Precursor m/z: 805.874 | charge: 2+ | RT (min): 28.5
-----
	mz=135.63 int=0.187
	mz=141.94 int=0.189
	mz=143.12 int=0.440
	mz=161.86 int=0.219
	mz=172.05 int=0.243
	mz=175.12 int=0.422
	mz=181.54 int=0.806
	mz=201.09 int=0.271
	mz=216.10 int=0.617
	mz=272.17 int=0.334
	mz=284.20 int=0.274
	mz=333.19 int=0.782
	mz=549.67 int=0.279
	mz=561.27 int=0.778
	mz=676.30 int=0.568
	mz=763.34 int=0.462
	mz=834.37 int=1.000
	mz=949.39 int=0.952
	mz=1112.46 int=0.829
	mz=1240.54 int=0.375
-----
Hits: {"GLISQYDASN[Deamidated]NNSAR": "moderate, 80%", "GLISQYDASNNN[Deamidated]SAR": "very weak, 15%"}
Source protein: Protease 1 (P15636)
Position in protein: 137-151
Ion assignments (best match):
a_2 143.12
y_1 175.12
SQ internal 216.10
b_3 284.20
y_3 333.19
y_5 561.27
y_6 676.30
y_7 763.34
y_8 834.37
y_9 949.39
y_10 1112.46

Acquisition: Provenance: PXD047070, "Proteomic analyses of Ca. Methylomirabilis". Species of origin: Methylomirabilis (SeqCode). Proteomic profiling of a bioreactor enrichment culture of Candidatus Methylomirabilis performing methane-dependent complete denitrification. Per the protocol, three biological replicates were sampled at the enrichment stage (day 380) and at the purification stage (day 1330); only one run is deposited. Conditions of this sample: treatment: methane-dependent complete denitrification; method: LC-MS/MS data-dependent acquisition. Proteins were subjected to digestion with trypsin. Dissociation method: HCD.